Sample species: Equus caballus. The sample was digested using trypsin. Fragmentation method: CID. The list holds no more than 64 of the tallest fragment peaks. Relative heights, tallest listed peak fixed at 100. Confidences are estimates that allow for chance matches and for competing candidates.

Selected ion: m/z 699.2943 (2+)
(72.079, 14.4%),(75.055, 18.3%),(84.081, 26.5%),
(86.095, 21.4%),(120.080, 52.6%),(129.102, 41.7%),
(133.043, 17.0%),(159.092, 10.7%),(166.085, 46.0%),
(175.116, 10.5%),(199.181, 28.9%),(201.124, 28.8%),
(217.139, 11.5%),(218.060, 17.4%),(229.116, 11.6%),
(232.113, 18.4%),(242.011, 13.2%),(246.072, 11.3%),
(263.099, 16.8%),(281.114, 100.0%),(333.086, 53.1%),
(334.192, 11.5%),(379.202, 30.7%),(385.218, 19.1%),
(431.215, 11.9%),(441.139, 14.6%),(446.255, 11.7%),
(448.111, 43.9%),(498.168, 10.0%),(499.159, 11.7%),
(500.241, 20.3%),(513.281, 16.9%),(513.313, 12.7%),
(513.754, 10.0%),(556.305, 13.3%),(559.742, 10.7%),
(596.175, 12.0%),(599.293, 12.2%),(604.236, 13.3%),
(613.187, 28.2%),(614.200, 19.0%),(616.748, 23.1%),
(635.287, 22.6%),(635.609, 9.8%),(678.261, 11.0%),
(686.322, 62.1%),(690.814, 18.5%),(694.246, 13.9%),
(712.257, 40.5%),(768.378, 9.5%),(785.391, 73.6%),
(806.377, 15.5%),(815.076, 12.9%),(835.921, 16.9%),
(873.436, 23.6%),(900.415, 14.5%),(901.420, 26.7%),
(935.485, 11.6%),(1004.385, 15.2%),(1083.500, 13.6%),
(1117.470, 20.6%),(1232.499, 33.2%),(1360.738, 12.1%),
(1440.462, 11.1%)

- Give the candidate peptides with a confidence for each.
  DLRDWVDGC[+57.0215]DF
Match probability: 99%

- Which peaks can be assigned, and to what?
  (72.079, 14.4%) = immonium V,(75.055, 18.3%) = ?,(84.081, 26.5%) = ?,
(86.095, 21.4%) = immonium L/I,(120.080, 52.6%) = immonium F,(129.102, 41.7%) = ?,
(133.043, 17.0%) = immonium C(cam),(159.092, 10.7%) = immonium W,(166.085, 46.0%) = y_1,
(175.116, 10.5%) = ?,(199.181, 28.9%) = ?,(201.124, 28.8%) = a_2,
(217.139, 11.5%) = ?,(218.060, 17.4%) = internal GC[+57.0215],(229.116, 11.6%) = b_2,
(232.113, 18.4%) = ?,(242.011, 13.2%) = ?,(246.072, 11.3%) = ?,
(263.099, 16.8%) = y_2-H2O,(281.114, 100.0%) = y_2,(333.086, 53.1%) = internal DGC[+57.0215],
(334.192, 11.5%) = ?,(379.202, 30.7%) = ?,(385.218, 19.1%) = b_3,
(431.215, 11.9%) = ?,(441.139, 14.6%) = y_3,(446.255, 11.7%) = ?,
(448.111, 43.9%) = internal DGC[+57.0215]D,(498.168, 10.0%) = y_4,(499.159, 11.7%) = ?,
(500.241, 20.3%) = b_4,(513.281, 16.9%) = ?,(513.313, 12.7%) = ?,
(513.754, 10.0%) = ?,(556.305, 13.3%) = ?,(559.742, 10.7%) = ?,
(596.175, 12.0%) = ?,(599.293, 12.2%) = ?,(604.236, 13.3%) = ?,
(613.187, 28.2%) = y_5,(614.200, 19.0%) = ?,(616.748, 23.1%) = b_10^2+,
(635.287, 22.6%) = ?,(635.609, 9.8%) = ?,(678.261, 11.0%) = ?,
(686.322, 62.1%) = b_5,(690.814, 18.5%) = ?,(694.246, 13.9%) = y_6-H2O,
(712.257, 40.5%) = y_6,(768.378, 9.5%) = b_6-NH3,(785.391, 73.6%) = b_6,
(806.377, 15.5%) = ?,(815.076, 12.9%) = ?,(835.921, 16.9%) = ?,
(873.436, 23.6%) = ?,(900.415, 14.5%) = b_7,(901.420, 26.7%) = ?,
(935.485, 11.6%) = ?,(1004.385, 15.2%) = ?,(1083.500, 13.6%) = ?,
(1117.470, 20.6%) = b_9,(1232.499, 33.2%) = b_10,(1360.738, 12.1%) = ?,
(1440.462, 11.1%) = ?

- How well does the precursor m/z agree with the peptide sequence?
  Compared with the calculated m/z (699.2932), the error amounts to +1.6 ppm.

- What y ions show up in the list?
  y1, y2, y3, y4, y5 and y6.

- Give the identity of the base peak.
  Identity of m/z 281.114: y_2 - the last 2 residues (DF), charge 1+.